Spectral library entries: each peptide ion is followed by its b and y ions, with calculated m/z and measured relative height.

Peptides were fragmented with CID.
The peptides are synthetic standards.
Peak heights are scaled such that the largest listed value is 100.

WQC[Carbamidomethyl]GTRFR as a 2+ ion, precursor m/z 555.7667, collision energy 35
936.414;100 <b7>
924.447;10 <y7>
796.388;100 <y6>
789.346;90 <b6>
636.358;47 <y5>
633.245;6 <b5>
579.336;12 <y4>
532.197;25 <b4>
478.288;22 <y3>
475.176;55 <b3>
398.698;64 <y6 2+>
395.177;5 <b6 2+>
322.187;98 <y2>
318.682;6 <y5 2+>
315.145;65 <b2>
290.172;7 <y4 2+>
175.119;60 <y1>

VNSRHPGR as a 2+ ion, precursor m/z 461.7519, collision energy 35
823.428;1 <y7>
748.385;83 <b7>
709.385;3 <y6>
691.363;6 <b6>
622.353;3 <y5>
594.311;83 <b5>
466.252;21 <y4>
457.252;34 <b4>
412.218;33 <y7 2+>
374.696;23 <b7 2+>
355.196;37 <y6 2+>
346.185;24 <b6 2+>
329.193;100 <y3>
311.680;26 <y5 2+>
301.151;17 <b3>
297.659;3 <b5 2+>
233.630;5 <y4 2+>
232.140;11 <y2>
229.130;1 <b4 2+>
214.119;17 <b2>
175.119;70 <y1>

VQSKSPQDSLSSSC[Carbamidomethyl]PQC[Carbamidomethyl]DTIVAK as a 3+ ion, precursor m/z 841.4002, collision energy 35
1652.762;1 <y15>
1565.730;1 <y14>
1491.674;11 <b14>
1452.646;5 <y13>
1365.614;6 <y12>
1331.644;7 <b13>
1278.582;9 <y11>
1244.612;3 <b12>
1212.062;1 <y22 2+>
1191.550;22 <y10>
1188.544;10 <b22 2+>
1157.580;7 <b11>
1148.033;19 <y21 2+>
1104.517;10 <y20 2+>
1103.491;12 <b20 2+>
1070.548;11 <b10>
1031.519;100 <y9>
996.954;10 <y18 2+>
957.464;4 <b9>
948.427;1 <y17 2+>
938.912;2 <b17 2+>
934.466;3 <y8>
884.398;2 <y16 2+>
870.432;7 <b8>
858.896;2 <b16 2+>
826.885;6 <y15 2+>
806.408;12 <y7>
794.867;4 <b15 2+>
783.369;6 <y14 2+>
755.405;5 <b7>
746.341;30 <b14 2+>
726.827;13 <y13 2+>
683.310;11 <y12 2+>
666.326;7 <b13 2+>
646.377;4 <y6>
639.794;8 <y11 2+>
627.346;2 <b6>
622.810;2 <b12 2+>
596.278;26 <y10 2+>
579.293;6 <b11 2+>
535.777;4 <b10 2+>
531.350;5 <y5>
530.293;6 <b5>
516.263;38 <y9 2+>
479.235;2 <b9 2+>
443.261;3 <b4>
435.719;1 <b8 2+>
430.302;3 <y4>
378.206;1 <b7 2+>
317.218;6 <y3>
315.166;1 <b3>
266.179;1 <y5 2+>

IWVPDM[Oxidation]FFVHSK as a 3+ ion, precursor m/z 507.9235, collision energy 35
1151.559;1 <b9>
1123.524;1 <y9>
1052.491;1 <b8>
1026.471;1 <y8>
911.444;1 <y7>
905.423;1 <b7>
764.409;1 <y6>
758.354;1 <b6>
704.840;13 <y11 2+>
688.329;1 <b11 2+>
644.813;1 <b10 2+>
617.341;2 <y5>
611.800;100 <y10 2+>
562.266;44 <y9 2+>
513.739;1 <y8 2+>
470.272;5 <y4>
456.226;6 <y7 2+>
399.239;6 <b3>
382.708;1 <y6 2+>
371.204;1 <y3>
309.174;1 <y5 2+>
300.171;19 <b2>
234.145;1 <y2>
186.106;1 <y3 2+>
147.113;1 <y1>

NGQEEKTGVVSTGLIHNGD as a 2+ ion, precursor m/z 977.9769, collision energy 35
1655.823;4 <y16>
1650.845;2 <b16>
1526.781;8 <y15>
1513.786;35 <b15>
1400.702;15 <b14>
1397.738;14 <y14>
1287.618;4 <b13>
1269.643;30 <y13>
1230.596;9 <b12>
1168.596;29 <y12>
1129.548;6 <b11>
1111.574;12 <y11>
1042.516;32 <b10>
1012.506;41 <y10>
943.448;38 <b9>
920.955;34 <y18 2+>
913.437;86 <y9>
911.458;100 <b18 2+>
892.445;12 <y17 2+>
882.947;38 <b17 2+>
844.380;17 <b8>
828.415;6 <y16 2+>
826.405;41 <y8>
825.926;41 <b16 2+>
787.358;21 <b7>
763.894;9 <y15 2+>
757.396;7 <b15 2+>
725.358;23 <y7>
699.373;6 <y14 2+>
686.310;11 <b6>
668.336;10 <y6>
644.312;3 <b13 2+>
635.325;4 <y13 2+>
565.278;2 <b11 2+>
558.215;6 <b5>
556.291;3 <y11 2+>
555.252;12 <y5>
472.228;1 <b9 2+>
457.222;1 <y9 2+>
442.168;25 <y4>
429.173;4 <b4>
305.109;1 <y3>
300.130;2 <b3>

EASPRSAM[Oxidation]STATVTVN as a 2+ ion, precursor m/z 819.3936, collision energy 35
1508.737;1 <y15>
1505.726;1 <b15>
1406.658;10 <b14>
1350.668;2 <y13>
1305.610;100 <b13>
1253.615;1 <y12>
1206.542;16 <b12>
1105.494;24 <b11>
1097.514;2 <y11>
1034.457;11 <b10>
1010.482;1 <y10>
939.445;3 <y9>
933.409;5 <b9>
846.377;6 <b8>
792.410;8 <y8>
754.872;5 <y15 2+>
753.367;72 <b15 2+>
719.354;13 <y14 2+>
705.378;6 <y7>
703.833;44 <b14 2+>
699.342;7 <b7>
675.838;23 <y13 2+>
653.309;27 <b13 2+>
628.305;3 <b6>
627.311;2 <y12 2+>
604.330;5 <y6>
603.775;7 <b12 2+>
553.251;3 <b11 2+>
541.273;5 <b5>
533.293;7 <y5>
467.208;1 <b9 2+>
432.245;7 <y4>
423.692;1 <b8 2+>
385.172;1 <b4>
333.177;19 <y3>
288.119;1 <b3>
232.129;1 <y2>

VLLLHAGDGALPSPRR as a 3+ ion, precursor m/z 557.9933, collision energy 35
1060.615;2 <b11>
1025.549;1 <y10>
968.527;5 <y9>
947.531;2 <b10>
876.494;1 <b9>
853.500;10 <y8>
819.472;12 <b8>
796.479;1 <y7>
786.952;5 <y15 2+>
730.410;82 <y14 2+>
725.442;18 <y6>
704.445;16 <b7>
673.868;48 <y13 2+>
671.380;2 <b14 2+>
647.424;7 <b6>
617.326;100 <y12 2+>
612.358;7 <y5>
579.338;16 <b12 2+>
576.387;9 <b5>
548.797;61 <y11 2+>
530.811;56 <b11 2+>
515.305;12 <y4>
513.278;29 <y10 2+>
484.767;4 <y9 2+>
474.269;6 <b10 2+>
439.328;7 <b4>
428.273;9 <y3>
427.254;37 <y8 2+>
410.240;6 <b8 2+>
363.224;1 <y6 2+>
331.220;2 <y2>
326.244;23 <b3>
324.216;3 <b6 2+>
306.682;3 <y5 2+>
288.697;3 <b5 2+>
258.156;4 <y4 2+>
213.160;19 <b2>
175.119;4 <y1>
166.114;1 <y2 2+>

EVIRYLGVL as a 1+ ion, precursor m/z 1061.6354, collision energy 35
932.593;41 <y8>
930.541;100 <b8>
833.524;3 <y7>
831.472;11 <b7>
774.451;6 <b6>
720.440;7 <y6>
661.367;5 <b5>
564.339;1 <y5>
498.303;15 <b4>